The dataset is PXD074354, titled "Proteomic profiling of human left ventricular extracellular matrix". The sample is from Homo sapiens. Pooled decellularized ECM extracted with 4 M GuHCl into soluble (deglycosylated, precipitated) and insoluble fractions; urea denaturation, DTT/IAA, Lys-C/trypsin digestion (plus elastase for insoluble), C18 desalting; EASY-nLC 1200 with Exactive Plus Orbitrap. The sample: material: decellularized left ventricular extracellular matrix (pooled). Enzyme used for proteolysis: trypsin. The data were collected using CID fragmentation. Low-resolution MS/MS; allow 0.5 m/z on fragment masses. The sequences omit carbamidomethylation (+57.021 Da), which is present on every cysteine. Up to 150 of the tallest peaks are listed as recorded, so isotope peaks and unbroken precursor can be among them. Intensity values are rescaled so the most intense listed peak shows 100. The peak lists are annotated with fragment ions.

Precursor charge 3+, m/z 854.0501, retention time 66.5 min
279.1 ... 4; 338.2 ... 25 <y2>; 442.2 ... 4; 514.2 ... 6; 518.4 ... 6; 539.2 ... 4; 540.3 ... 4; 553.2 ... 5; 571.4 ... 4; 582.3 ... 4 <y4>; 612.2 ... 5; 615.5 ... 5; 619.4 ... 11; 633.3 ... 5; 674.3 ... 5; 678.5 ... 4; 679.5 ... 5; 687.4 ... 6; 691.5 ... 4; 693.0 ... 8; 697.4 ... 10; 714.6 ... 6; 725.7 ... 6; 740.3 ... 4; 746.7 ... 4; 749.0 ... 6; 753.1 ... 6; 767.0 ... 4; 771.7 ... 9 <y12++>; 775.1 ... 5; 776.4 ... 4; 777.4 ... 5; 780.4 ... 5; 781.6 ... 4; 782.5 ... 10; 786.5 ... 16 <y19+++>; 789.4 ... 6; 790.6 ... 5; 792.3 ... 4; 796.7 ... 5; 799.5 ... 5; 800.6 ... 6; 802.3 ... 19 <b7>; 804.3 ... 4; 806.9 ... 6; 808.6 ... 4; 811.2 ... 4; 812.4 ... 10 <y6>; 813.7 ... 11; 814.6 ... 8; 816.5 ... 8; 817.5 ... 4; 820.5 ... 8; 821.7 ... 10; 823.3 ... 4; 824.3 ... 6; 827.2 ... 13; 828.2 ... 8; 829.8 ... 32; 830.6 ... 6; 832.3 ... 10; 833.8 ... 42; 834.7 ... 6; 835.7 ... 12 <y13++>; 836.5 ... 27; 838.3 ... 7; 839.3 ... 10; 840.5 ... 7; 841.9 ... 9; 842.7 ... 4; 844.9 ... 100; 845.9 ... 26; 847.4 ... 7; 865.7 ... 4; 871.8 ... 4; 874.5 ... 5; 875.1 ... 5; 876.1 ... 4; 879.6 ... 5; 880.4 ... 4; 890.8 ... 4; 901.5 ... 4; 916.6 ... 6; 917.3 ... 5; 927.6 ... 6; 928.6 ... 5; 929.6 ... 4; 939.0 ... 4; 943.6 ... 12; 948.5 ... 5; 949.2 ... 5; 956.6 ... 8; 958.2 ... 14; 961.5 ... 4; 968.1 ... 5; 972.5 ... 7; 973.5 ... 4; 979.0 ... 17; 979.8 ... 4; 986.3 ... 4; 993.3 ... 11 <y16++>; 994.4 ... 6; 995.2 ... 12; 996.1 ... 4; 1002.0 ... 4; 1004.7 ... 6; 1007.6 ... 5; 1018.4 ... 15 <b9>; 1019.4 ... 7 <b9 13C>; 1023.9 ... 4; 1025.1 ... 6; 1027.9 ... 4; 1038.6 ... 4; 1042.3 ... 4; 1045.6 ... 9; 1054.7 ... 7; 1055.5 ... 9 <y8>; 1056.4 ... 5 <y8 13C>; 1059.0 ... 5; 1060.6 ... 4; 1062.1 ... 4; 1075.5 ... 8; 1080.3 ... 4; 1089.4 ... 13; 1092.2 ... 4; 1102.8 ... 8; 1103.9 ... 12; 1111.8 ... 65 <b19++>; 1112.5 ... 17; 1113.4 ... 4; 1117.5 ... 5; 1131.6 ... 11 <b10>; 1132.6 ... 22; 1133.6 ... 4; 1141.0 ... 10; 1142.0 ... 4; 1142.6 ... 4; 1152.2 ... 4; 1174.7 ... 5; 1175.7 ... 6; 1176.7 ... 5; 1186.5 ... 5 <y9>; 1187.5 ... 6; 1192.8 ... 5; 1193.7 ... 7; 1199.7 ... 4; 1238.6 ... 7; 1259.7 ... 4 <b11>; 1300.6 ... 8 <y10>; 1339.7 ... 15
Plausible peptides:
1. SDQSRLDSELKNMQDMVEDYR isolated at M+1	high
Chemical formula: C103H167N31O41S2 | Intensity explained: 19% | From protein: Keratin, type II cytoskeletal 1 (KRT1, P04264) | Position in protein: 247-267 | Neutral mass: 2559.128 Da (M+1 peak) | Order taken from the database: S1-D2, Q3-R5, L6-D7, Q14-D15, M16-V17, E18-D19, Y20-R21